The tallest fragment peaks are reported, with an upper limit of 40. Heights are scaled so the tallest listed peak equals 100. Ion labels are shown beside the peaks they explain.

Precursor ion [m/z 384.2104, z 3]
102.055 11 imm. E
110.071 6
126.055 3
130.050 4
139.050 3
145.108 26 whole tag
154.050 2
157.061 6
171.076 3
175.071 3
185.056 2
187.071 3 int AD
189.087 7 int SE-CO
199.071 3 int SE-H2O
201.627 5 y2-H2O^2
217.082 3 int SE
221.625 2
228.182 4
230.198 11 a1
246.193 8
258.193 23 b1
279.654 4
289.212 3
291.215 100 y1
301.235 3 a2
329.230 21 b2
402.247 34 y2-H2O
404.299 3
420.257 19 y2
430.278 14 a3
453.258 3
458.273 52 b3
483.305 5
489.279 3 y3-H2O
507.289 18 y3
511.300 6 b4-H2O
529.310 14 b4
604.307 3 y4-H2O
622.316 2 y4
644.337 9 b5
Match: [iTRAQ4plex]-LAEADSEK[iTRAQ4plex] - 0.99
Elemental formula: C43[13C]6H83N11[15N]2O18; Backbone bonds with an ion: 7 of 7; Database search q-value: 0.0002; Neutral mass: 1149.609 Da; Order not fixed by the main ion series: none

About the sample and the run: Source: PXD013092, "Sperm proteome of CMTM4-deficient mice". Species: Mus musculus. The sample: material: sperm; itraq mix: Cmtm4 knockout and wild type. Peptides were produced with trypsin as the protease. Data acquired on Q Exactive.